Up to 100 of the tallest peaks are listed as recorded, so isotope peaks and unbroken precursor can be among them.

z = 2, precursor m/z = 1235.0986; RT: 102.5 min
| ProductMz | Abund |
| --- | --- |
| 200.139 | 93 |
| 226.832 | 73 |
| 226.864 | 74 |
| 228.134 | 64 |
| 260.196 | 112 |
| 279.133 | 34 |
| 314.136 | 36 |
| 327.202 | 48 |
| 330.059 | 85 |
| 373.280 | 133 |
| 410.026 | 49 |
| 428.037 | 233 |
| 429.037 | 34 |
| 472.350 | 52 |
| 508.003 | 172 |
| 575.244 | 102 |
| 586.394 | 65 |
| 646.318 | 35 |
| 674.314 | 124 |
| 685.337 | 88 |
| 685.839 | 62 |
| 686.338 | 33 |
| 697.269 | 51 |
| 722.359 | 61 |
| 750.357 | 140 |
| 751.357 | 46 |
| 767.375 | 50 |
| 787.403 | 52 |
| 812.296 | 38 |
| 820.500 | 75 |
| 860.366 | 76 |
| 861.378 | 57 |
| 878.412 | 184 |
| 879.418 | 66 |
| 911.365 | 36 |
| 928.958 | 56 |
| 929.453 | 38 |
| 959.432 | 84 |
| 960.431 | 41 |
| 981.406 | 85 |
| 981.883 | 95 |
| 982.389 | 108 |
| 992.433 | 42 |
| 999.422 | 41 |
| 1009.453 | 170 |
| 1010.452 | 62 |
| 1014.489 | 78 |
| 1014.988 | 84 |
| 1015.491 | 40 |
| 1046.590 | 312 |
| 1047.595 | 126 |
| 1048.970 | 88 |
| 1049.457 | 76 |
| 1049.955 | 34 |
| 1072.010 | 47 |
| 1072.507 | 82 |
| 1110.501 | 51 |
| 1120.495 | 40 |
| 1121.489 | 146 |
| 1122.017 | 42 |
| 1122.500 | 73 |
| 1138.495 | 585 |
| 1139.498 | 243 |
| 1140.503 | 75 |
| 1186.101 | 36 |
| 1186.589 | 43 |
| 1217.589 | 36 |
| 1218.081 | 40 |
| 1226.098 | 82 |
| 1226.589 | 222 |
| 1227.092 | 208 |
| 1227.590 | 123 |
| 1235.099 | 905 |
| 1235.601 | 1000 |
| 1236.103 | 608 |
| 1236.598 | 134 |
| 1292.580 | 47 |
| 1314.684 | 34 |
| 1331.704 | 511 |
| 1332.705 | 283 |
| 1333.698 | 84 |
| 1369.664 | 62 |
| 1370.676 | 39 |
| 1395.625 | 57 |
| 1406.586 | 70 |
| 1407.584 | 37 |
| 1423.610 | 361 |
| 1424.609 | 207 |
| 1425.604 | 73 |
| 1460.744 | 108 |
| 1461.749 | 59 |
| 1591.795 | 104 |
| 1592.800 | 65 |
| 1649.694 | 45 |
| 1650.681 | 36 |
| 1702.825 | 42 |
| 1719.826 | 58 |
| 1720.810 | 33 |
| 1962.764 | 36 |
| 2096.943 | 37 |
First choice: NIVDGNHQMEPGMPESFNVLLK
Assignment confidence: confident, 99%
Lower-ranked matches: none close
Modified residues: none
Elemental formula: C107H169N29O34S2
Monoisotopic mass: 2468.1828 Da
Precursor error: -0.1 ppm
Intensity explained: 81%
Species: Escherichia coli
Residues the ladder does not order: N1-I2, G5-N6, P11-G12, P14-E15, S16-F17, L21-K22
Identified fragments:
200.139 a2
228.134 b2
260.196 y2
314.136 int. PES
327.202 b3
373.280 y3
472.350 y4
575.244 int. PESFN
586.394 y5
674.314 int. PESFNV
722.359 y13-NH3^2+
750.357 b7
751.357 b7 iso1
787.403 y14-H2O^2+
820.500 y7
860.366 b16-NH3^2+
878.412 b8
879.418 b8 iso1
928.958 y16^2+
929.453 y16^2+ iso1
992.433 b9-NH3
999.422 b18^2+
1009.453 b9
1010.452 b9 iso1
1014.489 y18^2+
1014.988 y18^2+ iso1
1015.491 y18^2+ iso2
1046.590 y9
1047.595 y9 iso1
1048.970 b19^2+
1072.010 y19^2+
1072.507 y19^2+ iso1
1110.501 a10
1120.495 b10-H2O
1121.489 b10-NH3
1122.500 b10-NH3 iso1
1138.495 b10
1139.498 b10 iso1
1140.503 b10 iso2
1226.098 p-H2O^2+
1226.589 p-NH3^2+
1227.092 p-NH3^2+ iso1
1227.590 p-NH3^2+ iso2
1235.099 p^2+
1235.601 p^2+ iso1
1236.103 p^2+ iso2
1236.598 p^2+ iso3
1292.580 b12
1314.684 y12-NH3
1331.704 y12
1332.705 y12 iso1
1333.698 y12 iso2
1406.586 b13-NH3
1407.584 b13-NH3 iso1
1423.610 b13
1424.609 b13 iso1
1425.604 b13 iso2
1460.744 y13
1461.749 y13 iso1
1591.795 y14
1592.800 y14 iso1
1649.694 b15
1702.825 y15-NH3
1719.826 y15
2096.943 b19

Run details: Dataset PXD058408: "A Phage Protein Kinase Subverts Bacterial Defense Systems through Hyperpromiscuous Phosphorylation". Organism of origin: Escherichia coli. Sample details: material: cells. The digesting enzyme was trypsin. Fragmentation mode: HCD.